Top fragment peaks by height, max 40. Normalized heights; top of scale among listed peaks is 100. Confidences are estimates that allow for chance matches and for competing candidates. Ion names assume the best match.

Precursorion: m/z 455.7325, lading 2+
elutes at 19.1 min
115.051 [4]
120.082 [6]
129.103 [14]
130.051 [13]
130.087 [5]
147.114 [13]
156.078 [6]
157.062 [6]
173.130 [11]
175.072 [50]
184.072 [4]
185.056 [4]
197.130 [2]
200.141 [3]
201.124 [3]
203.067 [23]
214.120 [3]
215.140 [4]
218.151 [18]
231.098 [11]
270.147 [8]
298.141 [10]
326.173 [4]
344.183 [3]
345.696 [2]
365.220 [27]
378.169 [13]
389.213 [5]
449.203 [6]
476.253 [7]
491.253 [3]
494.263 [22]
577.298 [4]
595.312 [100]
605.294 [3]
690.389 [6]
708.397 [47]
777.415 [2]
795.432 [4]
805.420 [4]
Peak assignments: 120.08 = F immonium, 129.10 = y1-H2O, 130.09 = y1-NH3, 147.11 = y1, 175.07 = a2, 185.06 = b2-H2O, 197.13 = int(LT-H2O), 200.14 = y2-H2O, 201.12 = y2-NH3, 203.07 = b2, 215.14 = int(LT), 218.15 = y2, 231.10 = int(TE), 298.14 = b3-H2O, 326.17 = int(LTE-H2O), 344.18 = int(LTE), 345.70 = y6-H2O²⁺, 365.22 = y3, 378.17 = int(TEF), 389.21 = y7-H2O²⁺, 449.20 = int(TEFA), 476.25 = y4-H2O, 491.25 = int(LTEF), 494.26 = y4, 577.30 = y5-H2O, 595.31 = y5, 690.39 = y6-H2O, 708.40 = y6, 777.42 = y7-H2O, 795.43 = y7
Hits:
1. DSLTEFAK (confidence 99%)
Calculated mass: 909.4444 Da; Error: +6.7 ppm; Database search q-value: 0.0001; Protein match: Aspartyl/glutamyl-tRNA amidotransferase subunit B-related protein (DEACI_1271, A0A8S0Y0U8); Precursor neutral mass: 909.450 Da; Order not fixed by the main ion series: none

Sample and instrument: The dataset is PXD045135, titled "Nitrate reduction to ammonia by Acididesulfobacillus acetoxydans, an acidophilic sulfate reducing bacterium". This sample is of Acididesulfobacillus acetoxydans origin. Sample conditions: strain: DSM 29876; material: cells; medium: anoxic basal medium with glycerol and yeast extract; time: mid-exponential phase; treatment: sulfate as electron acceptor (20 mM sulfate). Proteins were subjected to digestion with trypsin. Acquired on Orbitrap Exploris 480 with HCD.